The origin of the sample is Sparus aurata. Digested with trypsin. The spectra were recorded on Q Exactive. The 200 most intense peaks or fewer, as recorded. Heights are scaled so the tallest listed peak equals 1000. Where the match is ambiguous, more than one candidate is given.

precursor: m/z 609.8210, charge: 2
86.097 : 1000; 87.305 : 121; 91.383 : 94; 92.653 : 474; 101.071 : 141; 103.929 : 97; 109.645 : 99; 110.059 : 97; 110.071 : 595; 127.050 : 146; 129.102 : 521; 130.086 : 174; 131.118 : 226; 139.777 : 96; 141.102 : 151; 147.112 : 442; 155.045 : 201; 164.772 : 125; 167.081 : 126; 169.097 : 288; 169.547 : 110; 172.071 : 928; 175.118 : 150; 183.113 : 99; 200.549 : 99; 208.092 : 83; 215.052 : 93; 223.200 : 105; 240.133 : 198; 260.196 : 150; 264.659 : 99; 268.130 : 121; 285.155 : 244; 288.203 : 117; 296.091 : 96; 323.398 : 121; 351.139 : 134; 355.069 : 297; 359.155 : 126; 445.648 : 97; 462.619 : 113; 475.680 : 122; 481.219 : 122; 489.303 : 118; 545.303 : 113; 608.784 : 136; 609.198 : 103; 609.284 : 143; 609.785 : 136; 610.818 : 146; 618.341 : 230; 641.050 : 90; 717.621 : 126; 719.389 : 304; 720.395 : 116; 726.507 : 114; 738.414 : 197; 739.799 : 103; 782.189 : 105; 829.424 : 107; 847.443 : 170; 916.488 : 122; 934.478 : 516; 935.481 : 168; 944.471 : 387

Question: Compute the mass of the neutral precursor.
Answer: Evaluating 2 × (m/z − 1.00728) gives 1217.627 Da.

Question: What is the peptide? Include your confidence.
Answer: GNLSQTEQTLK
P(correct): 99%

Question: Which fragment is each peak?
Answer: 86.097 [L/I immonium] | 101.071 [Q immonium] | 129.102 [y_1-H2O] | 130.086 [y_1-NH3] | 147.112 [y_1] | 155.045 [b_2-NH3] | 172.071 [b_2] | 260.196 [y_2] | 268.130 [b_3-NH3] | 285.155 [b_3] | 359.155 [internal QTE] | 489.303 [y_4] | 618.341 [y_5] | 719.389 [y_6] | 720.395 [y_6+i] | 847.443 [y_7] | 934.478 [y_8] | 935.481 [y_8+i]